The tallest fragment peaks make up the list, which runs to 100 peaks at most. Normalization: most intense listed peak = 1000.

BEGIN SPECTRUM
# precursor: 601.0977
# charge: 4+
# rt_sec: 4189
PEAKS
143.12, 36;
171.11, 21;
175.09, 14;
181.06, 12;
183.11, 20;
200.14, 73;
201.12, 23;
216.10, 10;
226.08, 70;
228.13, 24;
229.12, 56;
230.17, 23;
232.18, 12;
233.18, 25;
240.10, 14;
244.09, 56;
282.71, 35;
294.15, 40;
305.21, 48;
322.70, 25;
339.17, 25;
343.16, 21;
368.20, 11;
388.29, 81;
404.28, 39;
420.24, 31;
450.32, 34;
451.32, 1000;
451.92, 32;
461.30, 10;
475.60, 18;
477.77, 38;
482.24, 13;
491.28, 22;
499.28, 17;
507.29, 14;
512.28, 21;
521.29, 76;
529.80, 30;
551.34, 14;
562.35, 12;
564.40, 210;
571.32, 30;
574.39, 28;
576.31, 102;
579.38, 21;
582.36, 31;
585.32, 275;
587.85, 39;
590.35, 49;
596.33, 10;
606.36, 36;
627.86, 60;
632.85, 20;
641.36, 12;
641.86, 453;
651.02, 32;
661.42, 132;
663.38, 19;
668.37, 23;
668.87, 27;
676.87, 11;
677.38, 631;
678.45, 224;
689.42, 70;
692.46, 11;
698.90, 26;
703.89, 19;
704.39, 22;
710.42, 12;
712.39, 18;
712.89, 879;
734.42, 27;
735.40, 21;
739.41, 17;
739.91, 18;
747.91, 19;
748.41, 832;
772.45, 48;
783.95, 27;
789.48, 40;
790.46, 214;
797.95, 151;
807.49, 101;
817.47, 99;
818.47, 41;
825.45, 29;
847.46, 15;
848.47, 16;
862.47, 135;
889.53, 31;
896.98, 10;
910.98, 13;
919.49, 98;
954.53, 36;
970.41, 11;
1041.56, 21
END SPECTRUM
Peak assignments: 143.12 int. AV-CO, 171.11 int. AV, 200.14 int. VQ-CO, 201.12 int. VE-CO, 216.10 int. SQ, 226.08 int. EN-H2O, 228.13 int. VQ, 229.12 int. VE, 244.09 int. EN, 282.71 y2²⁺, 305.21 whole tag, 343.16 int. VEN, 420.24 b1, 451.32 y1, 477.77 b6²⁺, 491.28 b2, 512.28 b7-H2O²⁺, 521.29 b7²⁺, 551.34 y8-H2O²⁺, 562.35 a3, 564.40 y2, 576.31 b8-H2O²⁺, 585.32 b8²⁺, 590.35 b3, 632.85 b9-H2O²⁺, 641.86 b9²⁺, 661.42 y3-NH3, 668.37 b10-H2O²⁺, 668.87 b10-NH3²⁺, 677.38 b10²⁺, 678.45 y3, 689.42 b4, 703.89 b11-H2O²⁺, 704.39 b11-NH3²⁺, 712.89 b11²⁺, 739.41 b12-H2O²⁺, 739.91 b12-NH3²⁺, 748.41 b12²⁺, 783.95 y12-H2O²⁺, 789.48 y4-H2O, 790.46 y4-NH3, 797.95 b13²⁺, 807.49 y4, 817.47 b5, 848.47 y13-NH3²⁺, 862.47 b14²⁺, 889.53 y5-NH3, 910.98 b15-NH3²⁺, 919.49 b15²⁺, 954.53 b6, 1041.56 b7
Interpretation: [TMTpro]-DAVVQHSQLAAAVENLK[TMTpro]
Posterior probability: 99%
Alternative assignments: none found
Modified residues: a TMTpro tag on the N-terminus and a TMTpro tag on K17
Elemental formula: C93[13C]14H179N25[15N]4O32
Mass error: -0.2 ppm
Intensity explained: 86%
Cleavages seen: 16 of 16
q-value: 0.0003
From protein: Exocyst complex component 3 (Exoc3, Q6KAR6)
Protein's organism: Mus musculus
Precursor neutral mass: 2400.362 Da
Order not fixed by the main ion series: none

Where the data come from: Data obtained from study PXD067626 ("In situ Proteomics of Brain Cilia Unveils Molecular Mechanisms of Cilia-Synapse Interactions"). Taxon: Mus musculus. The digest was prepared with trypsin. The experiment used HCD for fragmentation.